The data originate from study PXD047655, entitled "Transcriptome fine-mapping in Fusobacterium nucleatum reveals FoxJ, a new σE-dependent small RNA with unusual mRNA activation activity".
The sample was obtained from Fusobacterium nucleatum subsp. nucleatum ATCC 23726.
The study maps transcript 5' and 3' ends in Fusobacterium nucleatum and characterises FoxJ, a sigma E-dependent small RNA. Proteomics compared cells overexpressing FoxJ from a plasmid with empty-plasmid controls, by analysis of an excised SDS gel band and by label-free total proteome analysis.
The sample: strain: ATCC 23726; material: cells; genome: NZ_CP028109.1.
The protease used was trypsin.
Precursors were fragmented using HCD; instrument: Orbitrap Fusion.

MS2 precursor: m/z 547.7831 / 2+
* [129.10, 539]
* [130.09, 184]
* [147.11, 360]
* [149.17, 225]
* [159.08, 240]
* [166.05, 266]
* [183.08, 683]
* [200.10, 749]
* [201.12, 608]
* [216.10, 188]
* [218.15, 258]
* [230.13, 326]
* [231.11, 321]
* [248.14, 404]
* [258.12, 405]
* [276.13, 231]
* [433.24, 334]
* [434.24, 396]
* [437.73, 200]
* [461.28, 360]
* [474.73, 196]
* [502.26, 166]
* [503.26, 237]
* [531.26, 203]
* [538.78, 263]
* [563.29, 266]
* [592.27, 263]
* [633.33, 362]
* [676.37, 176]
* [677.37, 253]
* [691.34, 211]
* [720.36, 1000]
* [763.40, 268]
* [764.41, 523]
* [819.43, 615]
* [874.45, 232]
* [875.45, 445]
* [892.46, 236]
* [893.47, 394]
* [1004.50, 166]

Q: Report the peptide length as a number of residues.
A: It has 10 residues.

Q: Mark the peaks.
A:
- 147.11: y1 +K
- 461.28: y4 +ASR
- 633.33: y6 +GD
- 720.36: y7 +S
- 819.43: y8 +V
- 276.13: b2 +QF
- 474.73: b9 2+
- 129.10: y1-H2O
- 130.09: y1-NH3
- 258.12: b2-H2O
- 248.14: a2
- 538.78: prec-H2O 2+

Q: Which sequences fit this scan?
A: QFVSGDASRK (99%)

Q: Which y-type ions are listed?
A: y1, y4, y6, y7 and y8.